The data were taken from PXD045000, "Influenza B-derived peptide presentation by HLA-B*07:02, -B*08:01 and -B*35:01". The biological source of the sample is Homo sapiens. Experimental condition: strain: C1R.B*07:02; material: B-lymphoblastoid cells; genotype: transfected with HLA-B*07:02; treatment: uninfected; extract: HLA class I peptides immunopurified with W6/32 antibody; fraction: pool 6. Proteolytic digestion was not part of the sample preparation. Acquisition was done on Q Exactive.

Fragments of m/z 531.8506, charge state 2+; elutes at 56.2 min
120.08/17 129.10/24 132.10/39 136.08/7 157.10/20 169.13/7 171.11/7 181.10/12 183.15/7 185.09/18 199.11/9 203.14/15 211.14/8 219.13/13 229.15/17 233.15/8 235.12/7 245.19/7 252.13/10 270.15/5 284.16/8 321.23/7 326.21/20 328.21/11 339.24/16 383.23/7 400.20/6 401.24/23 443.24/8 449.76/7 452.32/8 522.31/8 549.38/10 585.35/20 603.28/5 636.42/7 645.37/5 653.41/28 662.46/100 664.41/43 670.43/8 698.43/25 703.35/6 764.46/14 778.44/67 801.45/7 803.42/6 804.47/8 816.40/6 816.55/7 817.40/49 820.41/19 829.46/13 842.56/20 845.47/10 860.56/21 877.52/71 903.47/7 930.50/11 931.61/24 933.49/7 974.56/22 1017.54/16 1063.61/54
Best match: KPIPIIPTAL (confident)
Modified residues: none | Calculated mass: 1061.6849 Da | Share of listed intensity explained: 23% | Bond coverage: 5 of 9 | Protein: SCL-interrupting locus protein (STIL, Q15468)
Peak labels:
ion	m/z
y1	132.10
y2	203.14
int PTA-H2O	252.13
int PTA	270.15
b3-H2O	321.23
b3	339.24
y4-H2O	383.23
y4	401.24
b5	549.38
b6	662.46
b8	860.56